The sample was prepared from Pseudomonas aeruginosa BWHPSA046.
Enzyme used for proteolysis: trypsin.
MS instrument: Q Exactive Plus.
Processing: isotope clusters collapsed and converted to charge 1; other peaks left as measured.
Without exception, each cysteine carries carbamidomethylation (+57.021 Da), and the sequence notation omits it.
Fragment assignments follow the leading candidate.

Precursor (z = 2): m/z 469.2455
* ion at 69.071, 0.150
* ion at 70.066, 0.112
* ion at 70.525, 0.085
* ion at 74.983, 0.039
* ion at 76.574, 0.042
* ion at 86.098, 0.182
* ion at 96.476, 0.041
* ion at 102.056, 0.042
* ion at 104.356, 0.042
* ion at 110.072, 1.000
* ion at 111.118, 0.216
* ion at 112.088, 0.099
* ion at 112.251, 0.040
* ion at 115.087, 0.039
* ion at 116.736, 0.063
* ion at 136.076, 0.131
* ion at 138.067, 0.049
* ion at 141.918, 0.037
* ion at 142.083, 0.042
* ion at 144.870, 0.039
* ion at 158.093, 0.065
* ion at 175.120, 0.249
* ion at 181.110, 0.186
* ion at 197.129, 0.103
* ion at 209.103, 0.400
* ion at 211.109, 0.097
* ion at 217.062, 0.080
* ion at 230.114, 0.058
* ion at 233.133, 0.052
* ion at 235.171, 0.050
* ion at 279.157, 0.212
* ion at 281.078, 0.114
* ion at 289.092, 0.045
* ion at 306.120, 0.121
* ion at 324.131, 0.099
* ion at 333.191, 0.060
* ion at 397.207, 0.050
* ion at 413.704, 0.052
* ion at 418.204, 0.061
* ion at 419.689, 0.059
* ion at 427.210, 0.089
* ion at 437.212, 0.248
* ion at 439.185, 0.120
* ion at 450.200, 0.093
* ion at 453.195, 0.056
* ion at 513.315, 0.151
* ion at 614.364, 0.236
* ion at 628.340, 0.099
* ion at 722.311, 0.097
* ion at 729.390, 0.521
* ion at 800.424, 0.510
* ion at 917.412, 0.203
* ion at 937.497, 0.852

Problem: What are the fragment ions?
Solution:
ion	m/z
y1 +R	175.120
y5	513.315
y6 +T	614.364
y7 +D	729.390
y8 +A	800.424
b2 +HA	209.103
b3 +D	324.131
y1-NH3	158.093
b3-H2O	306.120
a2	181.110
imm. P	70.066
imm. L/I	86.098
imm. H	110.072
imm. R-NH3	112.088

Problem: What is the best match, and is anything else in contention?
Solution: HADTPLAGR
Conf.: 99%

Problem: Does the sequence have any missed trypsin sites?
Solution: There are none.